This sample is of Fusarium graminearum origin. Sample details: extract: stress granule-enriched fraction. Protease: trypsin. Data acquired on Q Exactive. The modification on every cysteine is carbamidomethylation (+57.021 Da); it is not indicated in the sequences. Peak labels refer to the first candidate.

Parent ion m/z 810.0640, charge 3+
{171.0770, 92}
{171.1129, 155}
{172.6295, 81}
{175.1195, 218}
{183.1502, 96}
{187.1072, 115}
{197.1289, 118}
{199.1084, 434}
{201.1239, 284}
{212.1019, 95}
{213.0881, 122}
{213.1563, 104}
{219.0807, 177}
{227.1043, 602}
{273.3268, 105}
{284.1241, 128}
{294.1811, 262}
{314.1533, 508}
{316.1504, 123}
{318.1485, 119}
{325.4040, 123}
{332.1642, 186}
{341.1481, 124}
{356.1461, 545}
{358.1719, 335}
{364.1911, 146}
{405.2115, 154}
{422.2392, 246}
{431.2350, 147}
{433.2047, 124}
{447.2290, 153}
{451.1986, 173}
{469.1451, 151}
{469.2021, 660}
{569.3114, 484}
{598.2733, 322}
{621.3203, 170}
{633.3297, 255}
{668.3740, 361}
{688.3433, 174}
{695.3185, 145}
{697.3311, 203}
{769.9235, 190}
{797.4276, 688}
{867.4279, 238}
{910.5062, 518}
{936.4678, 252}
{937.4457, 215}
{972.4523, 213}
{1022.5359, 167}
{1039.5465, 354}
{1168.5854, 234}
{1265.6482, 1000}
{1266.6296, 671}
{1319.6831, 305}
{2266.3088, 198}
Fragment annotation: 294.1811 [y2 +FK]; 422.2392 [y3 +Q]; 569.3114 [y4 +F]; 668.3740 [y5 +V]; 797.4276 [y6 +E]; 910.5062 [y7 +I]; 1039.5465 [y8 +E]; 1168.5854 [y9 +E]; 1265.6482 [y10 +P]; 633.3297 [y10^2]; 867.4279 [y15^2]; 201.1239 [b2 +LS]; 332.1642 [b3 +M]; 431.2350 [b4 +V]; 405.2115 [y3-17]; 1022.5359 [y8-17]; 688.3433 [y11-18^2]; 314.1533 [b3-18]; 171.1129 [internal TP-28]; 199.1084 [internal TP]; 219.0807 [internal SM]; 227.1043 [internal PE]; 284.1241 [internal PEG]; 318.1485 [internal SMV]; 341.1481 [internal PEGG]; 356.1461 [internal PEE]; 469.2021 [internal PEGGQ]; 598.2733 [internal PEEIE]
Best candidate: LSMVYTPEGGQPEEIEVFQFK
Probability: 99%
PTMs: none | Chemical formula: C111H166N24O35S | Matched intensity: 65% | Backbone bonds with an ion: 13 of 20 | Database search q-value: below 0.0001 | Precursor neutral mass: 2427.170 Da